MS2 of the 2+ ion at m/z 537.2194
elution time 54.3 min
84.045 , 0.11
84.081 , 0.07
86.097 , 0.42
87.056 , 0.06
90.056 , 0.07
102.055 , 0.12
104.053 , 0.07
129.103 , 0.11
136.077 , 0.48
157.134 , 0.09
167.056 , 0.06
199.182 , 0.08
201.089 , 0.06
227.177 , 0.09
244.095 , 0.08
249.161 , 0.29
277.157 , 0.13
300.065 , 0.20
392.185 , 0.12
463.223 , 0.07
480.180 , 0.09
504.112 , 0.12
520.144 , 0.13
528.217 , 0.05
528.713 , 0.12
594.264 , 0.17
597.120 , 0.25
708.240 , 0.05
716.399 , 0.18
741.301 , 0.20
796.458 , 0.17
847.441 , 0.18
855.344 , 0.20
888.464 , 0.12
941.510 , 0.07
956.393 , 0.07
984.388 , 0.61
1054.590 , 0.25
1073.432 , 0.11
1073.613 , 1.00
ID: YLDAMM[Oxidation]NEA
Confidence: 98%
Modifications: oxidation on M6 | Chemical formula: C44H68N10O17S2 | Theoretical neutral mass: 1072.4205 Da | Precursor mass error: +3.5 ppm | Cleavages seen: 7 of 8 | Neutral mass: 1072.424 Da
Marked peaks:
m/z 84.045: Imm-E-H2O
m/z 86.097: Imm-L/I
m/z 87.056: Imm-N
m/z 90.056: y1
m/z 102.055: Imm-E
m/z 104.053: Imm-M
m/z 136.077: Imm-Y
m/z 201.089: y2-H2O
m/z 244.095: internal-NE
m/z 249.161: a2
m/z 277.157: b2
m/z 392.185: b3
m/z 463.223: b4
m/z 480.180: y4
m/z 528.217: parent-H2O^2
m/z 528.713: parent-NH3^2
m/z 594.264: b5
m/z 741.301: b6
m/z 855.344: b7
m/z 956.393: a8
m/z 984.388: b8
m/z 1073.432: parent

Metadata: Sample origin: Homo sapiens. Experimental condition: run type: fraction series; strain: SK-N-MC expressing HLA-A*02:01; material: cells; health: Ewing sarcoma; treatment: untreated; extract: HLA class I peptides (bb7.2 immunoprecipitation); fraction: 9. Measurement was carried out with no protease digestion. Acquisition was done on Orbitrap Fusion.